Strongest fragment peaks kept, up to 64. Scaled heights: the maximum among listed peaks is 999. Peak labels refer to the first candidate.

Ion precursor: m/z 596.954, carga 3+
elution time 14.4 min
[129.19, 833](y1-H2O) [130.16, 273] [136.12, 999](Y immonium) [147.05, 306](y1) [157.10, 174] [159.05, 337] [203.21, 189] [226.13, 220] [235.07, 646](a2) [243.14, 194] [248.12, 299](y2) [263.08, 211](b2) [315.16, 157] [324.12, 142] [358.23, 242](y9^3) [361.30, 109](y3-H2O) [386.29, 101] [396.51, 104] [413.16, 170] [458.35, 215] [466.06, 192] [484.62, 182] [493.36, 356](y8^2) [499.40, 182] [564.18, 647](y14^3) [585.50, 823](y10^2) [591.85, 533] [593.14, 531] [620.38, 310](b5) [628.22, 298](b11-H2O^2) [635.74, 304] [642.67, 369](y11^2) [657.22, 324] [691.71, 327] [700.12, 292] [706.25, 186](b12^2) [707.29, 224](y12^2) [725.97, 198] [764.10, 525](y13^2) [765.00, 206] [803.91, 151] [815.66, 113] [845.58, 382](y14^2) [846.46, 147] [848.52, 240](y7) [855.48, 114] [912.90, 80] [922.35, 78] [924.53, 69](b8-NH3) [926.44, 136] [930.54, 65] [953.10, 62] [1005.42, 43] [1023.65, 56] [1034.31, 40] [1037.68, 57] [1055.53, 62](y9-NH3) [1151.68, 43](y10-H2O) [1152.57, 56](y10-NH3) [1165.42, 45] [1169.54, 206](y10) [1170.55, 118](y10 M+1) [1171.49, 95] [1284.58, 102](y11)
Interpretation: VYNKDPSHAFNHMTK
Certainty: very strong
Formula: C79H117N23O23S
Intensity explained: 56%
Cleavages seen: 11 of 14
Measured neutral mass: 1787.840 Da
Stretches of unproven order: A9-H12

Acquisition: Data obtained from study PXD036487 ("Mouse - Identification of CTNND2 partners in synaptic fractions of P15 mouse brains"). The sample derives from Mus musculus. Sample conditions: strain: Swiss; material: brain synaptic membrane fraction; time: postnatal day 15. The protein sample was treated with trypsin for digestion. Which instrument and fragmentation? Orbitrap Fusion and HCD. Expect fragment mass errors of up to 0.5 m/z.